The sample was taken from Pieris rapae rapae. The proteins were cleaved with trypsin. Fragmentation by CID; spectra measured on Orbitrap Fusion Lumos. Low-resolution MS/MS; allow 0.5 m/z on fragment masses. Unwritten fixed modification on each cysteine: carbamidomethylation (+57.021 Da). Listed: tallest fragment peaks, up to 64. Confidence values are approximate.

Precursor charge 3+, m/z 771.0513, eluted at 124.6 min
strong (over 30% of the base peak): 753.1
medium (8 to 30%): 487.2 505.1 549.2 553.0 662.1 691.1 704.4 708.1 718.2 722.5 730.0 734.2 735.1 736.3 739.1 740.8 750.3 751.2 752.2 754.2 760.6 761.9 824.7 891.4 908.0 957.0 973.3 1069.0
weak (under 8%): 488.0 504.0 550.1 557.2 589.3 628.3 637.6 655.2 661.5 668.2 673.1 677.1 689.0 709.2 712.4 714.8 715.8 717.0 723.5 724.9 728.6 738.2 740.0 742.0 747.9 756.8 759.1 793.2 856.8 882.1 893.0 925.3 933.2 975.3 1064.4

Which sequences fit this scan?
ALDVMGFGAILSDLDMLCITR (confidence 99%)

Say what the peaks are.
549.2 y4 | 1069.0 b20++ | 734.2 b7 | 957.0 y17++ | 662.1 y5 | 891.4 y16++ | 735.1 b7 M+1 | 760.6 y13++ | 793.2 y6 | 975.3 b10 | 550.1 y4 M+1